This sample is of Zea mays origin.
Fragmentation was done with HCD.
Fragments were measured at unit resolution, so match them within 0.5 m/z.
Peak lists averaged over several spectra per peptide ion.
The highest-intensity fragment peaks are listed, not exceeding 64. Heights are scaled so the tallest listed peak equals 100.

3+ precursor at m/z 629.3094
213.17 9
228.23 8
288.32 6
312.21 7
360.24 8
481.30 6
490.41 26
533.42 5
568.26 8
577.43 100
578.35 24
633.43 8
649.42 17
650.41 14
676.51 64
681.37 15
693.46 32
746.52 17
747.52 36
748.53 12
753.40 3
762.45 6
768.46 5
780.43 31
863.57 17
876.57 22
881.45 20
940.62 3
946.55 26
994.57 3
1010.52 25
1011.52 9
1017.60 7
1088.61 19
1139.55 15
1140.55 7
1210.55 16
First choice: LGEHEDVTEEAVSTTLR
Conf.: confident, 99%
Modified residues: none | Theoretical neutral mass: 1884.9065 Da | Bond coverage: 9 of 16
Matched peaks:
577.43 → y5
676.51 → y6
747.52 → y7
780.43 → b7
490.41 → y4
1010.52 → b9
578.35 → y5+i
876.57 → y8
881.45 → b8
1088.61 → y10-H2O
1210.55 → b11
681.37 → b6
1139.55 → b10
748.53 → y7+i
1011.52 → b9+i
1140.55 → b10+i
288.32 → y2
762.45 → b7-H2O